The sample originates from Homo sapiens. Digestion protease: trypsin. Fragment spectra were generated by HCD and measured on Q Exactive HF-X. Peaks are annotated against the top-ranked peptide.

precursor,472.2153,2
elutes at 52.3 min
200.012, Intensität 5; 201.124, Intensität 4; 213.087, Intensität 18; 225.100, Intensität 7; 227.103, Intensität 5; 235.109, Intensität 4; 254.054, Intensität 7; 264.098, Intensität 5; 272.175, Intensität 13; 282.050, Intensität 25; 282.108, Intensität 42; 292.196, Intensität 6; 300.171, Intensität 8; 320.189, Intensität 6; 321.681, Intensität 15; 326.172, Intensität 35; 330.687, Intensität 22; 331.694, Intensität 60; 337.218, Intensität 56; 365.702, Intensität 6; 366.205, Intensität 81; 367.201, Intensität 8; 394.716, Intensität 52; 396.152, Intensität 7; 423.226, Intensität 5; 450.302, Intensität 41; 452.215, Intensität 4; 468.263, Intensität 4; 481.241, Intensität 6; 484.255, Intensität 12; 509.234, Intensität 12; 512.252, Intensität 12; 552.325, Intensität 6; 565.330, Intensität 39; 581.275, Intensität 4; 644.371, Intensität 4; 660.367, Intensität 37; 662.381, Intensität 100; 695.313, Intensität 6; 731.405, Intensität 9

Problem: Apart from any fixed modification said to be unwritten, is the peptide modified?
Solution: Yes. On the peptide: phosphorylation on S3 and a SILAC label on K8.

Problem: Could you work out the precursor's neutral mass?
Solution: 942.416 Da. Working: subtract the proton mass 1.00728 from the m/z, then multiply by 2.

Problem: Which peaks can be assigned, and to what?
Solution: 337.218 -> y2 +WK[Label:2H(4)] | 450.302 -> y3 +L | 565.330 -> y4 +D | 662.381 -> y5 +P | 331.694 -> y5 2+ | 282.050 -> b3 +GGS[Phospho] | 320.189 -> y2-NH3 | 644.371 -> y5-H2O | 731.405 -> y6-H3PO4 | 366.205 -> y6-H3PO4 2+ | 394.716 -> y7-H3PO4 2+ | 396.152 -> b5-H3PO4 | 509.234 -> b6-H3PO4 | 695.313 -> b7-H3PO4 | 254.054 -> a3 | 423.226 -> prec-H3PO4 2+ | 213.087 -> PD internal | 272.175 -> LW-CO internal | 300.171 -> LW internal | 326.172 -> PDL internal | 512.252 -> PDLW internal

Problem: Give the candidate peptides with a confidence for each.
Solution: GGS[Phospho]PDLWK[Label:2H(4)]
Probability: 99%

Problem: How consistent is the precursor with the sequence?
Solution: +1.1 ppm, based on a calculated m/z of 472.2148.

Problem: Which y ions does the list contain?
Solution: y2, y3, y4 and y5.